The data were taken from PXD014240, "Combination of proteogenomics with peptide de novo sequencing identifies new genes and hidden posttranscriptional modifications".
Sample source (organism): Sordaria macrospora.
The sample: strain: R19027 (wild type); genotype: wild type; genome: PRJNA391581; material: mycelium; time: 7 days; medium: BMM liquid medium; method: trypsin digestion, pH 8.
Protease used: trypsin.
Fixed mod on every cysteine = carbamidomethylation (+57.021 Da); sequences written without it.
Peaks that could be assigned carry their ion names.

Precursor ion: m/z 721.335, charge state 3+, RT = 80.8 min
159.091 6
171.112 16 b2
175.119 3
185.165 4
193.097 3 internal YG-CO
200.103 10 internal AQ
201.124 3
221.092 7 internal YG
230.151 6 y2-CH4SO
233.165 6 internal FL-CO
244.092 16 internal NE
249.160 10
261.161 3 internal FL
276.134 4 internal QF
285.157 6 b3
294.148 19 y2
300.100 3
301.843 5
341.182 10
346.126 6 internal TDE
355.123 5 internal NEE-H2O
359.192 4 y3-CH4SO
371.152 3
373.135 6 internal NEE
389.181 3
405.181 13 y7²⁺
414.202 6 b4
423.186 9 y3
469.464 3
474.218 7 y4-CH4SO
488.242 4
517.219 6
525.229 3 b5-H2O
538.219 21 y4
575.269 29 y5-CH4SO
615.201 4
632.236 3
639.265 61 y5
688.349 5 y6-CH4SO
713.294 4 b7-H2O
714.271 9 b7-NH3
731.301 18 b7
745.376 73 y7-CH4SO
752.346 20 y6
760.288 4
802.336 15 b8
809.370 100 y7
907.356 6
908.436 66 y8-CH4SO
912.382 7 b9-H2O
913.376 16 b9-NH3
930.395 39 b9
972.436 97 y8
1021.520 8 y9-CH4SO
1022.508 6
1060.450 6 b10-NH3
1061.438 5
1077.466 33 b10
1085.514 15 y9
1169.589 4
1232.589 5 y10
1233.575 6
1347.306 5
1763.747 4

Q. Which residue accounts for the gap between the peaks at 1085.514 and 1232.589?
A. Between the peaks lies a gap of 147.075, matching phenylalanine (F), for which the residue mass is 147.068.

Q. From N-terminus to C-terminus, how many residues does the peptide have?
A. The peptide has 19 residues.

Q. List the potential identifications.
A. AVNEEGMAQFLYGITDEM[Oxidation]K
ID confidence: 0.99

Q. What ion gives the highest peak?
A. m/z 809.370 is assigned as y7, that is, the last 7 residues (GITDEMK), charge 1+.

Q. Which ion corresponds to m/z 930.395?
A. The peak at m/z 930.395 is assigned to b9, which represents the first 9 residues (AVNEEGMAQ), charge 1+.

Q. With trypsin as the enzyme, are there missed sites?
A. Zero missed sites.